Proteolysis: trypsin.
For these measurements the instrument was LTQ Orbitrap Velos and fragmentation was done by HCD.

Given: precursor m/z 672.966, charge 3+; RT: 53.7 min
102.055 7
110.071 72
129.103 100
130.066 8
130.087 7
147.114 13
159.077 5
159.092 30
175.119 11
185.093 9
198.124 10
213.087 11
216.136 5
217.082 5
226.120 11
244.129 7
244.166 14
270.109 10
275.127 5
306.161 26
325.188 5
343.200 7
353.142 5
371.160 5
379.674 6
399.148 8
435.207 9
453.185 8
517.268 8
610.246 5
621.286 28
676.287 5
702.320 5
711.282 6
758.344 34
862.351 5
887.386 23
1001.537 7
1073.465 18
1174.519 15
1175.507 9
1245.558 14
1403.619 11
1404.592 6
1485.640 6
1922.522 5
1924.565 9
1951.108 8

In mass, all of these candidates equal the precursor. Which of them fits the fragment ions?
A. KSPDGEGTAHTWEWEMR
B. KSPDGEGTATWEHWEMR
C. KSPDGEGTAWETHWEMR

Candidate B, KSPDGEGTATWEHWEMR.

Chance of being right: 0.99
Explained peaks:
ion	m/z
y1	175.119
y2	306.161
y3	435.207
y4	621.286
y5	758.344
y5++	379.674
y6	887.386
y7	1073.465
y8	1174.519
y9	1245.558
y11	1403.619
y11++	702.320
b2	216.136
y5-NH3++	371.160
b2-H2O	198.124
int(GT)	159.077
int(SP)	185.093
int(PD)	213.087
int(PDG)	270.109
int(PDGE)	399.148
int(WEH)	453.185
Imm-E	102.055
Imm-H	110.071
Imm-W	159.092
y8 isotope	1175.507